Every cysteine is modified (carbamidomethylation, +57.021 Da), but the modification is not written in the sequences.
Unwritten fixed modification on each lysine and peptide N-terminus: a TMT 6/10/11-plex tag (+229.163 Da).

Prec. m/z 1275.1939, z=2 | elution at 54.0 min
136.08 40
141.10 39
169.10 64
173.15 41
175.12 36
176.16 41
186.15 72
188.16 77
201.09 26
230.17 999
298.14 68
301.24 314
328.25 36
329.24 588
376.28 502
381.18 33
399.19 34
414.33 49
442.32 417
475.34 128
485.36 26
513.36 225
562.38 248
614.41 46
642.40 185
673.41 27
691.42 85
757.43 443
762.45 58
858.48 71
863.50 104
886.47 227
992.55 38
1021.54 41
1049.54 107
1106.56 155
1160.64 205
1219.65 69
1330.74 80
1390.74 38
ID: VLAEN[Deamidated]EYGIGLPAETAESVK
Probability: 99%
PTMs: deamidation on N5
Molecular formula: C108[13C]8H187N23[15N]2O38
Calculated monoisotopic mass: 2548.3678 Da
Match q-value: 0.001
Organism: Mus musculus
Assigned peaks:
* 136.08 = Y immonium
* 141.10 = internal PA-CO
* 169.10 = internal PA
* 201.09 = internal AE
* 230.17 = intact tag
* 298.14 = internal PAE
* 301.24 = a1
* 329.24 = b1
* 376.28 = y1
* 399.19 = internal PAET
* 414.33 = a2
* 442.32 = b2
* 475.34 = y2
* 485.36 = a3
* 513.36 = b3
* 562.38 = y3
* 614.41 = a4
* 642.40 = b4
* 673.41 = y4-H2O
* 691.42 = y4
* 757.43 = b5
* 762.45 = y5
* 858.48 = a6
* 863.50 = y6
* 886.47 = b6
* 992.55 = y7
* 1021.54 = a7
* 1049.54 = b7
* 1106.56 = b8
* 1160.64 = y9
* 1219.65 = b9
* 1330.74 = y11

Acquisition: The sample derives from Mus musculus. Digestion of the proteins employed trypsin. For these measurements the instrument was Q Exactive and fragmentation was done by HCD.